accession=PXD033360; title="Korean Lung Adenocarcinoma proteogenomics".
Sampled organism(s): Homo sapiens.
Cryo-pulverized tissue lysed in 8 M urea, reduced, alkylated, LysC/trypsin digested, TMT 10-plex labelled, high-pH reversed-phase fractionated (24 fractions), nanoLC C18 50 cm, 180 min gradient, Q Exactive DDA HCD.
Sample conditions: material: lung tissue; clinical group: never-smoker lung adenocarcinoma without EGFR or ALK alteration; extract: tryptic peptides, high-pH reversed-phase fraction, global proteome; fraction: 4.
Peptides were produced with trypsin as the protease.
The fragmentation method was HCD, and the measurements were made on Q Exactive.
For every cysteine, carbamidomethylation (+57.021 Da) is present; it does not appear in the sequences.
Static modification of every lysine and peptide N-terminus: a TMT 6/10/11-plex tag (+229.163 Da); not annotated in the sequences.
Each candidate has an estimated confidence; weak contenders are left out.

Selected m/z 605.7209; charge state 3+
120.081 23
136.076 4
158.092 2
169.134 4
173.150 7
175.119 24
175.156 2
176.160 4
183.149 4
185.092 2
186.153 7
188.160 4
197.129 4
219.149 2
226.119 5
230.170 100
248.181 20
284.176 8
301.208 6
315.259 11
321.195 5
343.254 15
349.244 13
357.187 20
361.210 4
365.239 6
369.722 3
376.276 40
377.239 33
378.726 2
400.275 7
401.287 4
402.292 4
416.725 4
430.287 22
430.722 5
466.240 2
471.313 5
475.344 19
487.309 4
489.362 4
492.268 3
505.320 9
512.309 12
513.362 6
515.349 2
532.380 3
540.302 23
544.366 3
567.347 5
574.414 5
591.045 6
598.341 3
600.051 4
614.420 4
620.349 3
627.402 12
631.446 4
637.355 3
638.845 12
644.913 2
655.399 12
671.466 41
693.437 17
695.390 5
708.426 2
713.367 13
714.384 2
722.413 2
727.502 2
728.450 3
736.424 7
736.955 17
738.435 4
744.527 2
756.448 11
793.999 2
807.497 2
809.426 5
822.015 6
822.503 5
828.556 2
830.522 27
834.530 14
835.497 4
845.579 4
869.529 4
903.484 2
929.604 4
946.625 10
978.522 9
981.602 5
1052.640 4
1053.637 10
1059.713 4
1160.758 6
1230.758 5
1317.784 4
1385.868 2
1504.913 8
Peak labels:
175.119,y1 +R
532.380,y2 +K
631.446,y3 +V
744.527,y4 +I
845.579,y5 +T
946.625,y6 +T
1059.713,y7 +L
1160.758,y8 +T
644.913,y9(2+) +Q
1385.868,y10 +P
693.437,y10(2+)
736.955,y11(2+) +S
343.254,b1 +L
430.287,b2 +S
655.399,b4 +PQ
756.448,b5 +T
869.529,b6 +L
158.092,y1-17
515.349,y2-17
614.420,y3-17
727.502,y4-17
828.556,y5-17
929.604,y6-17
738.435,b5-18
315.259,a1
402.292,a2
627.402,a4
728.450,a5
600.051,parent-17(3+)
671.466,TIVK internal
230.170,cleaved tag
Best hit: LSPQTLTTIVKR (prob. 0.99)
Modified residues: only the fixed ones; Elemental formula: C76[13C]8H149N19[15N]2O22; Precursor mass error: +0.7 ppm; Bonds covered: 11 of 11; Protein's organism: Homo sapiens; Measured neutral mass: 1814.141 Da; Residues the ladder does not order: none